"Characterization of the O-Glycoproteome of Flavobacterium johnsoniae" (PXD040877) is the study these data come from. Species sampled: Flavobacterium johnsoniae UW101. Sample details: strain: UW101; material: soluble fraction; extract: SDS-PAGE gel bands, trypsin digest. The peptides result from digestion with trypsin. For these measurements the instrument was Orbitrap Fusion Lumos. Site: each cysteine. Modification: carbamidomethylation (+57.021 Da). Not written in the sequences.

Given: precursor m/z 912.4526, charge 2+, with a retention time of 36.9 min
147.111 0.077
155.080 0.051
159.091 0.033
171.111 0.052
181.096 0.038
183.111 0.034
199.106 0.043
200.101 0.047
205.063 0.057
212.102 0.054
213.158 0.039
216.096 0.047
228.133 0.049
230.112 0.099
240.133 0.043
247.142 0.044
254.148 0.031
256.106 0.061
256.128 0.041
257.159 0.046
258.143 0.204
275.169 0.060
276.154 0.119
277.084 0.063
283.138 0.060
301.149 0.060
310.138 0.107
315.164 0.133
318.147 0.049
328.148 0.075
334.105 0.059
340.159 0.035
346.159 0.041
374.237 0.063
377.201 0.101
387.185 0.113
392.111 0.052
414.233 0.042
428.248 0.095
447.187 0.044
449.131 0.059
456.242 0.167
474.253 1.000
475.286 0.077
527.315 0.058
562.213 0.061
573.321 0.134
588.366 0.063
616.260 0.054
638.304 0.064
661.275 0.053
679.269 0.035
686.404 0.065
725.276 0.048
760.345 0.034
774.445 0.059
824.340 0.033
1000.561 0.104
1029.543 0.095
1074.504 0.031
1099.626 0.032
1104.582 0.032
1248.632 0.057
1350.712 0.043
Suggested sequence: LGM[Oxidation]EDYVSQVLVPTEK
Confidence: secure
Calculated mass: 1822.9023 Da
Bond coverage: 12 of 15
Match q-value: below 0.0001
From protein: Transcription termination/antitermination protein NusG (nusG, A5FIK1)
Location: 33-48
Taxon: Flavobacterium johnsoniae
Stretches of unproven order: L1-G2, S8-V10
What each peak is: 147.111 = y1, 276.154 = y2, 377.201 = y3, 474.253 = y4, 573.321 = y5, 686.404 = y6, 1000.561 = y9, 1099.626 = y10, 171.111 = b2, 318.147 = b3, 447.187 = b4, 562.213 = b5, 725.276 = b6, 824.340 = b7, 258.143 = y2-H2O, 456.242 = y4-H2O, 254.148 = b3-CH4SO, 661.275 = b6-CH4SO, 760.345 = b7-CH4SO, 1074.504 = b10-CH4SO, 181.096 = internal PT-H2O, 199.106 = internal PT, 205.063 = internal GM[Oxidation], 213.158 = internal VL, 216.096 = internal SQ, 228.133 = internal QV, 277.084 = internal M[Oxidation]E, 310.138 = internal PTE-H2O, 315.164 = internal VSQ, 328.148 = internal PTE, 334.105 = internal GM[Oxidation]E, 392.111 = internal M[Oxidation]ED, 414.233 = internal VSQV, 428.248 = internal SQVL, 449.131 = internal GM[Oxidation]ED